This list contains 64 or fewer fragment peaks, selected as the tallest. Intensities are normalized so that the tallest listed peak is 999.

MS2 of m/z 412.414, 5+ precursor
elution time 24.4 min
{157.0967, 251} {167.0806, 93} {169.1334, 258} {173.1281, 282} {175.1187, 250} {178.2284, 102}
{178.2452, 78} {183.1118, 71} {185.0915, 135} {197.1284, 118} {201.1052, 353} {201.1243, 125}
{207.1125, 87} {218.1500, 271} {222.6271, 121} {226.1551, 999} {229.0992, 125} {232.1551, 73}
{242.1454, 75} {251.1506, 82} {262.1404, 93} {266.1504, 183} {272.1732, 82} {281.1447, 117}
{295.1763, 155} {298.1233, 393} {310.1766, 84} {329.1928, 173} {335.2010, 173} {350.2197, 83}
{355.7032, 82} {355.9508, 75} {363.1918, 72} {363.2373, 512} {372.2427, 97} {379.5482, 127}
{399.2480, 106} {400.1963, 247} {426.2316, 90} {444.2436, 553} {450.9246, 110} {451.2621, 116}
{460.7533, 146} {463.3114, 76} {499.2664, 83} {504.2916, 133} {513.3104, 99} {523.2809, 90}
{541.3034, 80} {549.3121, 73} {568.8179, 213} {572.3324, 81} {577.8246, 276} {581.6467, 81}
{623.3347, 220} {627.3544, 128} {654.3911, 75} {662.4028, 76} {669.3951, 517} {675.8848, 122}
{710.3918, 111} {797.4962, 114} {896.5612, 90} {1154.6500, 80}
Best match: SPMPKS(ph)PVEEVKPKPEAK (prob. 0.70) or S(ph)PMPKSPVEEVKPKPEAK (prob. 0.30)
Protein's organism: Mus musculus | Measured neutral mass: 2057.034 Da
Interpreted peaks (top candidate): 157.10: a2 | 167.08: b2-H2O | 169.13: int PV-CO | 185.09: b2 | 197.13: int PV | 201.11: int PM-CO | 201.12: y2-NH3 | 218.15: y2 | 222.63: y4++ | 226.16: int PK | 229.10: int PM | 262.14: b5-H2O++ | 298.12: b3-H2O | 335.20: y6++ | 399.25: y7++ | 426.23: y4-H2O | 444.24: y4 | 450.92: y12+++ | 451.26: y12+++ isotope | 504.29: y9-H2O++ | 513.31: y9++ | 568.82: y10-H2O++ | 572.33: y5 | 577.82: y10++ | 581.65: y15+++ | 627.35: y11++ | 669.40: y6 | 675.88: y12++ | 710.39: y13-H3PO4++ | 797.50: y7 | 896.56: y8 | 1154.65: y10

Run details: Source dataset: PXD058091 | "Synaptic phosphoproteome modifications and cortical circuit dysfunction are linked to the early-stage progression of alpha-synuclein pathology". The sample was obtained from Mus musculus. Experimental condition: strain: C57; material: sensorimotor cortex homogenate; treatment: monomeric alpha-synuclein (control); time: 3 months post-injection; extract: phosphopeptide enrichment (PolyMAC). The digest was prepared with trypsin. Fragmentation by HCD; spectra measured on Orbitrap Fusion Lumos.